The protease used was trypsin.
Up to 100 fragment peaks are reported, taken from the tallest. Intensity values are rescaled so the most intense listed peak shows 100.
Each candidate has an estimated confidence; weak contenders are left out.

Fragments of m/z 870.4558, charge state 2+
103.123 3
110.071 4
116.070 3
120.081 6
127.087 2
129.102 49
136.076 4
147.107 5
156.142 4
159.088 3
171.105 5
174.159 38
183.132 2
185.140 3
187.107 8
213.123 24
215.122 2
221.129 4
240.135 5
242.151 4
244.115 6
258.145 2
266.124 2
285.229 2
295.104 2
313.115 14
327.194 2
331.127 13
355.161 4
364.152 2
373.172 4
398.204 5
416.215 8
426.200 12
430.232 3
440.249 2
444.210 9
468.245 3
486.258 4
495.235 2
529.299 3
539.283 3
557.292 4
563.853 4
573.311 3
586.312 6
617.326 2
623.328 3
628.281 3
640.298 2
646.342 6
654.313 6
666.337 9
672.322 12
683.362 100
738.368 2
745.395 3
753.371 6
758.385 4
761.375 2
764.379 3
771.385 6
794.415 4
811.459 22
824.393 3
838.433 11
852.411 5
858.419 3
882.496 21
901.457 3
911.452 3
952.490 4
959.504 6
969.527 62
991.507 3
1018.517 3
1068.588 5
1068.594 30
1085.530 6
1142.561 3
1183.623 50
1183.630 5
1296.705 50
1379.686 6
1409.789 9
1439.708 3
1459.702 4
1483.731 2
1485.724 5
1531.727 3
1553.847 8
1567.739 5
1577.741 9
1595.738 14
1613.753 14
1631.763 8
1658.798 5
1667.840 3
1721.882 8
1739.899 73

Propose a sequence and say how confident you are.
1. ADGSILDVSAKPPAGWR, probability 99%

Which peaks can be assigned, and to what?
internal-VS = 187.107; internal-GSI-H2O = 240.135; internal-GSI = 258.145; b4-H2O = 313.115; b4 = 331.127; internal-DGSI = 373.172; a5 = 416.215; b5-H2O = 426.200; b5 = 444.210; a6 = 529.299; b6-H2O = 539.283; b6 = 557.292; y5 = 586.312; b13-H2O++ = 617.326; b7-H2O = 654.313; y6-NH3 = 666.337; b7 = 672.322; y6 = 683.362; b8-H2O = 753.371; b8 = 771.385; y7 = 811.459; b9 = 858.419; y8 = 882.496; b10-H2O = 911.452; y9 = 969.527; y10 = 1068.594; y11 = 1183.623; y12 = 1296.705; y13 = 1409.789; y15 = 1553.847; precursor = 1739.899

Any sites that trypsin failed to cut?
Zero.

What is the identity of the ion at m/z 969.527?
The peak at m/z 969.527 is the ion y9, which here means the last 9 residues (SAKPPAGWR), charge 1+.

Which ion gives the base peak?
Identity of m/z 683.362: y6 - the last 6 residues (PPAGWR), charge 1+.